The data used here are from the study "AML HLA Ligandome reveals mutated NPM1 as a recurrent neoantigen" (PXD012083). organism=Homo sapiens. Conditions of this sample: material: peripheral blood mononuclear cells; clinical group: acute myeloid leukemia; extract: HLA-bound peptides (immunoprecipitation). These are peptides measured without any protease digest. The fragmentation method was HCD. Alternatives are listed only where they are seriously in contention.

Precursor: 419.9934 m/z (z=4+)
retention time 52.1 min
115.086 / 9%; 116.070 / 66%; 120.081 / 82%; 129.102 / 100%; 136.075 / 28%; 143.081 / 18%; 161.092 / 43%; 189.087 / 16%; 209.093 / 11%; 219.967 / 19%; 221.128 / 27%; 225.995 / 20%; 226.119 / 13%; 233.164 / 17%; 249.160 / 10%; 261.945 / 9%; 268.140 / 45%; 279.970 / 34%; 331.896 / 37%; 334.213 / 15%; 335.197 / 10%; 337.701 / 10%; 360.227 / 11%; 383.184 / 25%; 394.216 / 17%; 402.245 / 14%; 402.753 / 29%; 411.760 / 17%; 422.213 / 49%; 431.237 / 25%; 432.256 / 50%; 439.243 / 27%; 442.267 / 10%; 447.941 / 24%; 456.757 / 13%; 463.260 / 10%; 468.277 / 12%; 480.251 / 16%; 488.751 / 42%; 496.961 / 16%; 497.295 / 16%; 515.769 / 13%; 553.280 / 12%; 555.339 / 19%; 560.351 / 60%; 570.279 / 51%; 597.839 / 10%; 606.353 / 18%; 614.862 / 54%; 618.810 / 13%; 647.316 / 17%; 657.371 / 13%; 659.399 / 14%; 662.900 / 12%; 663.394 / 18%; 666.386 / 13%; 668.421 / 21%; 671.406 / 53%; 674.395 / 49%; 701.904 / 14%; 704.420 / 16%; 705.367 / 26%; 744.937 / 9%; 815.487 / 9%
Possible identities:
#1 STFIGRAAAKNKGRIS | 90%
Elemental formula: C72H125N25O21 | Error: -2.2 ppm | From protein: Nucleolar protein 56 (NOP56, O00567) | Residues: 354-369 | Organism: Homo sapiens | Order not fixed by the main ion series: S1-T2, G5-K10, G13-S16
Peak annotations: {"imm F": 120.081, "a2": 161.092, "b2": 189.087, "b10(3+)": 335.197, "y6(2+)": 337.701, "y4": 432.256, "y13(3+)": 447.941, "y14(3+)": 496.961, "y14(3+)+i": 497.295, "y5": 560.351, "y12-NH3(2+)": 606.353, "y12(2+)": 614.862, "y6-NH3": 657.371, "y13-NH3(2+)": 662.900, "y13(2+)": 671.406, "y6": 674.395, "y14(2+)": 744.937}